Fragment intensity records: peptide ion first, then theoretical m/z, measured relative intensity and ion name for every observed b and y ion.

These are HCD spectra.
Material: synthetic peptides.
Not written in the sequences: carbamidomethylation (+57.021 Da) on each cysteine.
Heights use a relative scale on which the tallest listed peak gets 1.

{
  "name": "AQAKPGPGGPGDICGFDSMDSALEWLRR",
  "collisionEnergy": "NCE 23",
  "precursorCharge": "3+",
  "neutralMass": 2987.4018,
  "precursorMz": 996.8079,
  "msms": [[175.119,0.102,"y1+"],[200.103,0.441,"b2+"],[271.140,0.703,"b3+"],[315.695,0.034,"y4++"],[399.235,0.172,"b4+"],[496.288,0.066,"b5+"],[515.793,0.341,"y8++"],[553.309,0.042,"b6+"],[573.799,0.042,"b13++"],[682.343,0.266,"y11++"],[764.405,0.052,"b9+"],[922.409,0.113,"b19++"],[978.459,0.232,"y16++"],[1030.579,0.105,"y8+"],[1033.506,0.089,"b12+"],[1113.009,0.047,"y19++"],[1218.557,0.068,"y22++"],[1295.594,1.000,"y24++"],[1363.679,0.047,"y11+"]]
}

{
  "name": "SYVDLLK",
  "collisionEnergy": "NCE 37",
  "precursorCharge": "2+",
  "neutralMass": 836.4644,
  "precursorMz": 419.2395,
  "msms": [[147.113,0.890,"y1+"],[251.103,0.330,"b2+"],[260.197,1.000,"y2+"],[350.171,0.017,"b3+"],[373.281,0.474,"y3+"],[465.198,0.019,"b4+"],[488.308,0.531,"y4+"],[587.376,0.734,"y5+"],[750.440,0.044,"y6+"]]
}

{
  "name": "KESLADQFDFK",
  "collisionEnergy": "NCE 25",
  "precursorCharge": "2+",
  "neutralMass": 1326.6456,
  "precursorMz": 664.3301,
  "msms": [[147.113,0.152,"y1+"],[258.145,0.107,"b2+"],[294.181,1.000,"y2+"],[345.177,0.044,"b3+"],[409.208,0.081,"y3+"],[458.261,0.091,"b4+"],[517.743,0.018,"b9++"],[529.298,0.082,"b5+"],[556.277,0.067,"y4+"],[591.277,0.006,"b10++"],[600.283,0.012,"y10++"],[644.325,0.270,"b6+"],[684.335,0.255,"y5+"],[772.384,0.044,"b7+"],[799.362,0.174,"y6+"],[870.399,0.268,"y7+"],[919.452,0.051,"b8+"],[983.483,0.095,"y8+"],[1034.479,0.776,"b9+"],[1070.515,0.551,"y9+"],[1181.547,0.173,"b10+"],[1199.558,0.416,"y10+"]]
}